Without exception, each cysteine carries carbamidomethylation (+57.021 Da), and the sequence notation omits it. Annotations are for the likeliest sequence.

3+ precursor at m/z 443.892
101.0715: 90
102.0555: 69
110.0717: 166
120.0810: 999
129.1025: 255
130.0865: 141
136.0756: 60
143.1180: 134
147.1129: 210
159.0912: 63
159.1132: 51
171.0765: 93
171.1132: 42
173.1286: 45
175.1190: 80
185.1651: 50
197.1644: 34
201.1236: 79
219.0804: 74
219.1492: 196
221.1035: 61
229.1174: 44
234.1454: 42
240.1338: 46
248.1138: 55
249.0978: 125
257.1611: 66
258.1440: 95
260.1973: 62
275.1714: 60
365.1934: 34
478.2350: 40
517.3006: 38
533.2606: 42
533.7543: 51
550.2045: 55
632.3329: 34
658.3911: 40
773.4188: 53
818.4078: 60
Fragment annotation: immonium F at 120.08 | y1-H2O at 129.10 | y1 at 147.11 | a2 at 219.15 | immonium H at 110.07 | y1-NH3 at 130.09 | y2-NH3 at 258.14 | immonium Q at 101.07 | int DL-CO at 201.12 | immonium E at 102.06 | y2-H2O at 257.16 | immonium W at 159.09 | y2 at 275.17 | y6 at 818.41 | y8-NH3 2+ at 533.75 | int DL at 229.12 | y8-H2O 2+ at 533.26 | y7 2+ at 478.24 | y4 at 517.30 | y5 at 632.33 | int VQH at 365.19
Best candidate: FVQHWDLEQK, probability 0.99
PTMs: none; Matched intensity: 70%; Species: Caenorhabditis elegans; Stretches of unproven order: F1-Q3, L7-E8

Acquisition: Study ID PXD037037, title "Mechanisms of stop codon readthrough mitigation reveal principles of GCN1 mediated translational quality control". Organisms in this study: Caenorhabditis elegans and Homo sapiens. Digest: trypsin. Setup: Q Exactive HF, HCD.